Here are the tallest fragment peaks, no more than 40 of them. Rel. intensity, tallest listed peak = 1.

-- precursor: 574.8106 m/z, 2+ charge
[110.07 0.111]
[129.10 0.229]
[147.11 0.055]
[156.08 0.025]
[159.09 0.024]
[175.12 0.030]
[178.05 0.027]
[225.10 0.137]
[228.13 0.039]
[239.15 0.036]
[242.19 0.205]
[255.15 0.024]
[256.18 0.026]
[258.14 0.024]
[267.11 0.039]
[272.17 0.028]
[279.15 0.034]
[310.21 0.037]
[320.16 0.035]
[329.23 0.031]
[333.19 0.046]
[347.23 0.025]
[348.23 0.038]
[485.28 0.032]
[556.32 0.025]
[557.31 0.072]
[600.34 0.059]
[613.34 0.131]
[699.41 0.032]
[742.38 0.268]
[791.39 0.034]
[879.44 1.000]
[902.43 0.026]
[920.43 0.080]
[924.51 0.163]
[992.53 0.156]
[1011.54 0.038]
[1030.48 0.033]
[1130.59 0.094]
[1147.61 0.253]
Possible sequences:
* [+57.0215]-VIHEQVNPR, 0.85
Modified residues: carbamidomethylation on the N-terminus; Monoisotopic mass: 1147.6098 Da; Precursor error: -2.7 ppm; Matched intensity: 60%; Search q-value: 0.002; Protein: DNA topoisomerase 2-alpha (Top2a, Q01320); Precursor neutral mass: 1147.607 Da
Peak annotations: 175.12 = y1, 272.17 = y2, 485.28 = y4, 613.34 = y5, 742.38 = y6, 879.44 = y7, 992.53 = y8, 255.15 = y2-17, 129.10 = a1, 242.19 = a2, 228.13 = int(QV), 267.11 = int(HE), 110.07 = H immonium

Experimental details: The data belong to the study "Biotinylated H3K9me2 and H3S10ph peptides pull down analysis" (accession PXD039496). The sample was obtained from Mus musculus. Recorded for this sample: strain: EGFP-SSC cell line; material: spermatogonial stem cell lysate; treatment: H3S10ph peptide bait; time: 48 h differentiation co-culture; extract: biotin-streptavidin peptide pull-down, on-bead digest. Digestion enzyme: trypsin. Mass spectrometer used: Orbitrap Fusion Lumos. Fragment m/z values are singly charged equivalents where a charge could be assigned, and as recorded otherwise.